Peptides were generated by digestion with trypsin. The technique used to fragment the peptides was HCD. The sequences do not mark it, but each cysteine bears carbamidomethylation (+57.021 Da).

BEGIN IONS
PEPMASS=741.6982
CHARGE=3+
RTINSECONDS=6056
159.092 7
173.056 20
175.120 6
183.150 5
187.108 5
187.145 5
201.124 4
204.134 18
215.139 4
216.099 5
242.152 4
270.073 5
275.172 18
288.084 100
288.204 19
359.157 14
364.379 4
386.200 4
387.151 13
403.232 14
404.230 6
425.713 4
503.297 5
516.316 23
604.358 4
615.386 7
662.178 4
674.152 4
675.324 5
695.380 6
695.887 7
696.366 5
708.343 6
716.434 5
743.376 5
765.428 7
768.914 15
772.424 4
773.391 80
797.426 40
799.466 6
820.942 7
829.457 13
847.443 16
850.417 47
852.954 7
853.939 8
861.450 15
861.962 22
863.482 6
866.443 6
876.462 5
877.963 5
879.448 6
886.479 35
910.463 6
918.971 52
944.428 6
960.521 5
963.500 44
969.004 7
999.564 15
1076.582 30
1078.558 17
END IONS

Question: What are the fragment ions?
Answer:
173.056,b2
187.108,y2-NH3
201.124,internal TV
204.134,y2
242.152,internal QL
270.073,b3-H2O
275.172,y3
288.084,b3
359.157,a4
386.200,y4-NH3
387.151,b4
403.232,y4
516.316,y5
615.386,y6
695.380,y12 2+
695.887,y12 2+ iso1
716.434,y7
765.428,y14-CH4SO 2+
768.914,y13 2+
797.426,y14 2+
799.466,y8-CH4SO
829.457,y15-CH4SO 2+
852.954,y15-NH3 2+
861.450,y15 2+
910.463,y16-NH3 2+
918.971,y16 2+

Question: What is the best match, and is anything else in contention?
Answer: DGDVDQGFREQLM[Oxidation]TVLQAGK [99%]